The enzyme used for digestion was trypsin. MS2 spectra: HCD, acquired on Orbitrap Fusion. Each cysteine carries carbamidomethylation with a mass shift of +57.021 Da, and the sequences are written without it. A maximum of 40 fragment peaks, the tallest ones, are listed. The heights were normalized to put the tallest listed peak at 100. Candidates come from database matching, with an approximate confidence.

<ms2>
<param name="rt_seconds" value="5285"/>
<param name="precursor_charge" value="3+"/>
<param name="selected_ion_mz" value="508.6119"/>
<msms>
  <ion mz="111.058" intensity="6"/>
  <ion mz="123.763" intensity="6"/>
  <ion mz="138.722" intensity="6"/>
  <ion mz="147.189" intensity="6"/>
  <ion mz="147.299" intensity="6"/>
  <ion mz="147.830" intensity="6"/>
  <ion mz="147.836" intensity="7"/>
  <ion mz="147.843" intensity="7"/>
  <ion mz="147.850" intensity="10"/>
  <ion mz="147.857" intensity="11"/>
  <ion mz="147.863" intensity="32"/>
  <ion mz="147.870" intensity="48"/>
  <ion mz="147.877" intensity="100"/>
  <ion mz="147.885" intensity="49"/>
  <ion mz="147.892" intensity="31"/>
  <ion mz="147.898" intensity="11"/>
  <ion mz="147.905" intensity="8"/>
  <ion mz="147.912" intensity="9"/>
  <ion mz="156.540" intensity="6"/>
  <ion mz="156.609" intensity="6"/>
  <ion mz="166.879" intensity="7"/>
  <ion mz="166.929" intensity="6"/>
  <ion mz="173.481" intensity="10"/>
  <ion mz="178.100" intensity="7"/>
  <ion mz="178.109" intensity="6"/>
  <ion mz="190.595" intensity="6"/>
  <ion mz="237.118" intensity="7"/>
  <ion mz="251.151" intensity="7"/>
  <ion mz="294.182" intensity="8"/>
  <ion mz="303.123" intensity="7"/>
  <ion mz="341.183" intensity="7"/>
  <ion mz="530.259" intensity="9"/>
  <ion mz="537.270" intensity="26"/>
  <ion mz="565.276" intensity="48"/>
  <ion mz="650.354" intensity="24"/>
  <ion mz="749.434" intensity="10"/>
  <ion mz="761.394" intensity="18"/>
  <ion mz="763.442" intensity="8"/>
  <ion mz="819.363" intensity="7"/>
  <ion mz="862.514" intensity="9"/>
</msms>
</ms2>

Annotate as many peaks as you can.
294.182 y2 +FK | 537.270 y5 +GGE | 650.354 y6 +I | 763.442 y7 +I | 862.514 y8 +V | 251.151 b2 +HI | 565.276 b5 +ANE | 761.394 b7 +PV

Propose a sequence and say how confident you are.
HIANEPVIIGGEFK [0.99]